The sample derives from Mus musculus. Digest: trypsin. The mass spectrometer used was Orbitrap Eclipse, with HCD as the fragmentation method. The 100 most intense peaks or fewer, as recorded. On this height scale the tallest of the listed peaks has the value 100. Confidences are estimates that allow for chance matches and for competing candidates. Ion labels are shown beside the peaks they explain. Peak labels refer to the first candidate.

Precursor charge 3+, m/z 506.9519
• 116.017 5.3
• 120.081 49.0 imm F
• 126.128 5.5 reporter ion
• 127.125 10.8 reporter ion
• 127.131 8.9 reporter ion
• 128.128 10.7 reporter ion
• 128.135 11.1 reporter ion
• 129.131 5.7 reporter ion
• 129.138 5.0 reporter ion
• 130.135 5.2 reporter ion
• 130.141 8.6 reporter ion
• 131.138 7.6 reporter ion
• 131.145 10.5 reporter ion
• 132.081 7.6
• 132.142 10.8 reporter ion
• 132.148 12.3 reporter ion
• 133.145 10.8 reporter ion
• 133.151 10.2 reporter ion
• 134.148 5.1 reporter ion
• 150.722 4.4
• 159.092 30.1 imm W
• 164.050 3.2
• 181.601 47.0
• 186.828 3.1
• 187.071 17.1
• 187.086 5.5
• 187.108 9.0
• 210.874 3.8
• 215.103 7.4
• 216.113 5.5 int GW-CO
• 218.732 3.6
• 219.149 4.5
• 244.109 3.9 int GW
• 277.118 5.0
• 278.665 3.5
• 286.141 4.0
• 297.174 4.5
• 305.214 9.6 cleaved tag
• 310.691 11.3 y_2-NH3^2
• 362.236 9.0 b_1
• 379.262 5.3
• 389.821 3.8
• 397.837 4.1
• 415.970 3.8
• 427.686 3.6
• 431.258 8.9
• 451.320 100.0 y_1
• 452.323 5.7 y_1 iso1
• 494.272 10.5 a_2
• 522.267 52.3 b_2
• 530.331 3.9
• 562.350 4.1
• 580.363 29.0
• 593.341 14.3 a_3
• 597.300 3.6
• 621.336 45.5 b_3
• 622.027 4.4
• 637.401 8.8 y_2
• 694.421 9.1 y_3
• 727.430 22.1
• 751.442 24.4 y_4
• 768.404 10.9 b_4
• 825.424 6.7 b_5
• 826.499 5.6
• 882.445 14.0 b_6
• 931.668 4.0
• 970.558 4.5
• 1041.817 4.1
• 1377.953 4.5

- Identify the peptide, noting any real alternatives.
  * (tmtpro)-GC(cam)VFGGWK(tmtpro) [99%]